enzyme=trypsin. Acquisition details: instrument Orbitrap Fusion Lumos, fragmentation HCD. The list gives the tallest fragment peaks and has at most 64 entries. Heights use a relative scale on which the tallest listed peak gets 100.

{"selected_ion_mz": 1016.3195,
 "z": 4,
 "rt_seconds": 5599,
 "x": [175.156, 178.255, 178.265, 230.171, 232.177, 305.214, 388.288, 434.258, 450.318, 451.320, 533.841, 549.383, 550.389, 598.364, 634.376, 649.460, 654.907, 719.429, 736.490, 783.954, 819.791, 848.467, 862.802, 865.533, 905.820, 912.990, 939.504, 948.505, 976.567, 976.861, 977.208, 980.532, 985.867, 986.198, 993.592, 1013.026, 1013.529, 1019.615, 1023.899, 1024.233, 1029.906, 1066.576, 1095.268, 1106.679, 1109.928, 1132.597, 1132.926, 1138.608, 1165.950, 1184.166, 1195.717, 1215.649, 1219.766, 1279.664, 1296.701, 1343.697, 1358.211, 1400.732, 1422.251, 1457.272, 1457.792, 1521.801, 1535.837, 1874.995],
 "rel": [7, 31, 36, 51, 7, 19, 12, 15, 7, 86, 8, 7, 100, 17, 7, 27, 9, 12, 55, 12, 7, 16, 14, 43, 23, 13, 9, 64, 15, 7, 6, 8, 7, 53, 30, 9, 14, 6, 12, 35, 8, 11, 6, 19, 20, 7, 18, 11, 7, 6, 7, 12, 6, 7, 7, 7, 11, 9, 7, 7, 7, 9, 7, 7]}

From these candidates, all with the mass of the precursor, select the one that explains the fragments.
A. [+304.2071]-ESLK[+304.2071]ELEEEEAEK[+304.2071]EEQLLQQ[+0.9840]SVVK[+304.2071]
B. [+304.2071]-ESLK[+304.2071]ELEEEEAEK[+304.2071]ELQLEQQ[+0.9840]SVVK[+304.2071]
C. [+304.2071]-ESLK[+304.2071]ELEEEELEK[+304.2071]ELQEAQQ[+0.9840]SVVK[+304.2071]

Answer: A

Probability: 0.99
Marked peaks:
  550.389 y2
  451.320 y1
  948.505 b11++
  736.490 y4
  986.198 b17+++
  865.533 y5
  1024.233 b18+++ M+1
  993.592 y6
  649.460 y3
  905.820 b15+++
  1106.679 y7
  305.214 intact tag
  598.364 b5++
  848.467 b9++
  434.258 b1
  976.567 y6-NH3
  862.802 b14+++
  1013.529 b12++ M+1
  912.990 b10++
  1023.899 b18+++
  783.954 b8++
  719.429 b7++
  1066.576 b19+++
  1358.211 b15++
  1138.608 b21+++
  654.907 b6++
  1013.026 b12++
  939.504 b11-H2O++
  533.841 b4++
  819.791 b13+++
  1422.251 b16++
  634.376 b3
  1195.717 b5
  1019.615 y12++
  1184.166 y15++
  1219.766 y8